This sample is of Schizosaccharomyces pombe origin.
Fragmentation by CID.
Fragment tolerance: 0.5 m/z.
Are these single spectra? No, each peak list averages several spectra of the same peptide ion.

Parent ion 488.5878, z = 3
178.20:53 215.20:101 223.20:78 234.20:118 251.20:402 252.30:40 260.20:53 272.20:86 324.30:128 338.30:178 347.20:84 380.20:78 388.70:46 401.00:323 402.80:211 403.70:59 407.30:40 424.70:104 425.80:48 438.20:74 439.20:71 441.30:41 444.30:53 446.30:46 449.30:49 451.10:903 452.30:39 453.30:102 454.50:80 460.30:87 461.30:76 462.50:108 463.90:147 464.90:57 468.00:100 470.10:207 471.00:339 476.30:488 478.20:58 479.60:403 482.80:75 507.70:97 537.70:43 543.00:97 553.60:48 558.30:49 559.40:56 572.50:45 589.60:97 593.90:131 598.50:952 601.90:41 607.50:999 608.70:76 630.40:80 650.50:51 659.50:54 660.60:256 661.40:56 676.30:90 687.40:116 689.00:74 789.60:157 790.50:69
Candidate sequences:
  LHEASHEAEISIK	near certain
Modified residues: none; Molecular formula: C63H102N18O22; Bond coverage: 12 of 12
Assignments: 607.50 (y11++), 451.10 (y12+++ or b4), 251.20 (b2), 660.60 (y6), 402.80 (b7++), 338.30 (b6++), 789.60 (y7), 463.90 (y8++), 593.90 (b11-H2O++), 543.00 (y10++), 507.70 (y9++), 589.60 (y5), 676.30 (y12++), 460.30 (y4), 347.20 (y3), 380.20 (b3), 223.20 (a2), 790.50 (y7 isotope), 559.40 (b10++), 661.40 (y6 isotope), 659.50 (b12++), 260.20 (y2)